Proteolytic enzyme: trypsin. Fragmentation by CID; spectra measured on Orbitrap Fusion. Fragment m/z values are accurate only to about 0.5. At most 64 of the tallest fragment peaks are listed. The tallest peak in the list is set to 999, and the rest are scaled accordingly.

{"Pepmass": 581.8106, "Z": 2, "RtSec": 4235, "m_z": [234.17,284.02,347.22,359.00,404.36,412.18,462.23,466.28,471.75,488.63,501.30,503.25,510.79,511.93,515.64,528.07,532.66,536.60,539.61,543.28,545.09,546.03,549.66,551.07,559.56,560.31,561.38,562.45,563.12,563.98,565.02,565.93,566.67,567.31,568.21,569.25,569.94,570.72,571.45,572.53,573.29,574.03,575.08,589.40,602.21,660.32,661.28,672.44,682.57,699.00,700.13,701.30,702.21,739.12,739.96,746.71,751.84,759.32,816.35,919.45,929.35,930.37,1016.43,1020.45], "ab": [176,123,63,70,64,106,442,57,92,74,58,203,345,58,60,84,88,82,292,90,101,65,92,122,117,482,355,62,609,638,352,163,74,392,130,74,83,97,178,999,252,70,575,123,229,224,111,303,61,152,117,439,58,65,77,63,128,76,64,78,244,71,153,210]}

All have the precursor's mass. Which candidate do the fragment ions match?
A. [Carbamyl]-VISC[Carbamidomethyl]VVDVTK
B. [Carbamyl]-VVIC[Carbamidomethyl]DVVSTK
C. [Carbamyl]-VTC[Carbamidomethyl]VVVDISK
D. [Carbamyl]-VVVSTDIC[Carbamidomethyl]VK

Candidate C, [Carbamyl]-VTC[Carbamidomethyl]VVVDISK. Matched b and y ions stand at 11 for A, 5 for B, 16 for C and 4 for D.

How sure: 0.90
Peak identities:
ion	m/z
y(2)	234.17
y(3)	347.22
y(4)	462.23
y(6)	660.32
y(7)	759.32
y(8)	919.45
y(9)	1020.45
y(9)²⁺	510.79
b(4)	503.25
b(5)	602.21
b(6)	701.30
b(7)	816.35
b(8)	929.35
b(9)	1016.43
y(5)-H2O	543.28
parent-H2O²⁺	572.53
y(6) M+1	661.28
b(6) M+1	702.21
b(8) M+1	930.37